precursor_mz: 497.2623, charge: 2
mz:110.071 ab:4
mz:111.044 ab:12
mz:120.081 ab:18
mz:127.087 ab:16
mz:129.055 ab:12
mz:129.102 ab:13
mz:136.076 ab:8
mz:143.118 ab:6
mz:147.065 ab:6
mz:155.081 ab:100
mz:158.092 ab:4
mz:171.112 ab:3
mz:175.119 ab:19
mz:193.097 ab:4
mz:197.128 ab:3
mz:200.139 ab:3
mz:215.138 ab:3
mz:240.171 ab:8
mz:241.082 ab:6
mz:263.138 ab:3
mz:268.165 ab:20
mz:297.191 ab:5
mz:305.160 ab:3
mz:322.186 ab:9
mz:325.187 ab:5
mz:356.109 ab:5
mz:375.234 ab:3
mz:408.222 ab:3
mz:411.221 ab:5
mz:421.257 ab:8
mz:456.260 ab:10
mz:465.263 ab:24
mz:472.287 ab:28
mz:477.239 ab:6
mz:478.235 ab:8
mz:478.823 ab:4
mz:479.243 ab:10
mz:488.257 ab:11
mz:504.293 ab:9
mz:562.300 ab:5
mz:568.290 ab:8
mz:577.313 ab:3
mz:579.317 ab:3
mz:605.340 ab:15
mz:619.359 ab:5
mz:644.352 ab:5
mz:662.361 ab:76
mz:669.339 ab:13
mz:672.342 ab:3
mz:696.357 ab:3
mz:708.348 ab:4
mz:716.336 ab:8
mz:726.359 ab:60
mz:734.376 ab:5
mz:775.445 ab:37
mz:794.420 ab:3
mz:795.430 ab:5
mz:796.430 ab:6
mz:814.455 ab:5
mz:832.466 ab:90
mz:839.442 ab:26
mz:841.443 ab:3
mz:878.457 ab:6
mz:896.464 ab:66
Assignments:
m/z 155.081: b2+
m/z 832.466: y8-CH4SO+
m/z 662.361: y6-CH4SO+
m/z 896.464: y8+
m/z 726.359: y6+
m/z 775.445: y7-CH4SO+
m/z 839.442: y7+
m/z 465.263: parent-CH4SO++
m/z 268.165: b3+
m/z 175.119: y1+
m/z 120.081: immonium F
m/z 127.087: a2+
m/z 605.340: y5-CH4SO+
m/z 669.339: y5+
m/z 488.257: parent-H2O++
m/z 504.293: y4-CH4SO+
m/z 322.186: y2+
m/z 421.257: y3+
m/z 568.290: y4+
m/z 240.171: a3+
m/z 878.457: y8-H2O+
m/z 143.118: internal GL-CO
m/z 297.191: a4+
m/z 411.221: y7-H2O++
m/z 325.187: b4+
m/z 708.348: y6-H2O+
m/z 158.092: y1-NH3+
m/z 408.222: b5-H2O+
m/z 171.112: internal GL
m/z 672.342: b7+
m/z 305.160: y2-NH3+
Call: PGLGTM[Oxidation]VFR
Match probability: 0.99
Modified residues: oxidation on M6; Molecular formula: C44H72N12O12S; Theoretical neutral mass: 992.5113 Da; Precursor error: -1.3 ppm; Explained intensity: 76%; Bonds covered: 8 of 8; From protein: pre-mRNA splicing regulator USH1G (USH1G, Q495M9); Protein's organism: Homo sapiens

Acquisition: Material from Homo sapiens was analysed. Cleavage enzyme: trypsin. The fragmentation method was HCD.